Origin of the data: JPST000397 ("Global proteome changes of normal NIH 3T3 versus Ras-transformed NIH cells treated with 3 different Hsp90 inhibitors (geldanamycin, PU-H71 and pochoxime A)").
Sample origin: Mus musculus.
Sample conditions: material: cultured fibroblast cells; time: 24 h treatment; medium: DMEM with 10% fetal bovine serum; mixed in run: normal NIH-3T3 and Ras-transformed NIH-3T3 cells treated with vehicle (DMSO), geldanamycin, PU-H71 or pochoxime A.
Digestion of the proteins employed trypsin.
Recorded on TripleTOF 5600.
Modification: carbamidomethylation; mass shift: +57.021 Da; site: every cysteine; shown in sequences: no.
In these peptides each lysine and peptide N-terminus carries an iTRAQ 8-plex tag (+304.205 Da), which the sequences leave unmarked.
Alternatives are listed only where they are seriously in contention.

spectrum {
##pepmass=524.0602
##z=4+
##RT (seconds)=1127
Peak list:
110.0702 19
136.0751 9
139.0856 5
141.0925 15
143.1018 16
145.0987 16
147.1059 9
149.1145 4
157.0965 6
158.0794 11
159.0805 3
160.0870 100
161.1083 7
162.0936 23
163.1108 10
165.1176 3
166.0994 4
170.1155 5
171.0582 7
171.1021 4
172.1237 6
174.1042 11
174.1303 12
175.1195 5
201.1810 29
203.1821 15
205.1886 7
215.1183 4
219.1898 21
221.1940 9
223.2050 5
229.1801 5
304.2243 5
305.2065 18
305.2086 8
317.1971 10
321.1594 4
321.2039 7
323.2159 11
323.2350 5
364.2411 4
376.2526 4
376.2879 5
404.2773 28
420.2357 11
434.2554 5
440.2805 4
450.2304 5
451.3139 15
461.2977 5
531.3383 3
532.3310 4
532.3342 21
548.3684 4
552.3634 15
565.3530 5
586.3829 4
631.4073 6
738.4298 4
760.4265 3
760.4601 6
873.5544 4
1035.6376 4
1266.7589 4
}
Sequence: VQVEYKGETK
Confidence: confident
Mods: only the fixed ones
Precursor error: -8.6 ppm
Share of listed intensity explained: 18%
Bond coverage: 7 of 9
Taxon: Mus musculus
Observed mass: 2092.212 Da
Matched peaks:
m/z 136.08: Imm-Y
m/z 305.21: cleaved tag
m/z 376.29: a1
m/z 404.28: b1
m/z 451.31: y1
m/z 532.33: b2
m/z 552.36: y2
m/z 631.41: b3
m/z 738.43: y4
m/z 760.46: b4